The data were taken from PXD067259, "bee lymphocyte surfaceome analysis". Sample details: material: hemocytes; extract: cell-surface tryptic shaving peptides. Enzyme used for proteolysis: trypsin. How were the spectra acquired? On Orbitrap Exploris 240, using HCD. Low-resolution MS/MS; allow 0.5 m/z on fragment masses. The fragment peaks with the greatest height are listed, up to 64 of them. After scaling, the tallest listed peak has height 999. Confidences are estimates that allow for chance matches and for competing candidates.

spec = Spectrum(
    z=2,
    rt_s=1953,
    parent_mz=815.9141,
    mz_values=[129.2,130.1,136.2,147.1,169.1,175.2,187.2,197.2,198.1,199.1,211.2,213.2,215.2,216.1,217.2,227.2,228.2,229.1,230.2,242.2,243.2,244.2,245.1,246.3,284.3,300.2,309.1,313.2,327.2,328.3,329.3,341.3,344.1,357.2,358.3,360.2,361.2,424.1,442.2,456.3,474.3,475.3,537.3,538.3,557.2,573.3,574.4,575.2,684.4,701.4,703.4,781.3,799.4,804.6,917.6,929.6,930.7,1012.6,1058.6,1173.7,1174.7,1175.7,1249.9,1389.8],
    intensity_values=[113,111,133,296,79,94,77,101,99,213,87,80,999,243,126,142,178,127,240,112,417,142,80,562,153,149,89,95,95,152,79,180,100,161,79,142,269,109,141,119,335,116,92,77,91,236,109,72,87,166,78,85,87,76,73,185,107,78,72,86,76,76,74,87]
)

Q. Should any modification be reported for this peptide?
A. Negative.

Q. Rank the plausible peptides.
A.
1) LEGGTDEDLQVLDVK	very high, 99%

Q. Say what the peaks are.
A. a2 = 215.2, y2 = 246.3, b2 = 243.2, y4 = 474.3, y1 = 147.1, y3 = 361.2, y5 or b6 = 573.3, y8 = 929.6, y2-18 = 228.2, y6 = 701.4, b4 = 357.2, b3 = 300.2, y4-18 or y8-18^2 = 456.3, y4 isotope = 475.3, y8 isotope = 930.7, y3-17 = 344.1, b8-18 = 799.4, b7-18 or y6-17 = 684.4, y10 = 1173.7, y10 isotope = 1174.7

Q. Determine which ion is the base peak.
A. The peak at m/z 215.2 belongs to a2, i.e. the first 2 residues (LE), charge 1+, minus CO.

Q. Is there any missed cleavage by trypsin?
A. None present.

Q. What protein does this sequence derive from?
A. Serrate RNA effector molecule homolog (LOC413091, A0A7M7R9C2), residues 260 to 274.

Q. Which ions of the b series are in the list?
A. b2, b3 and b4.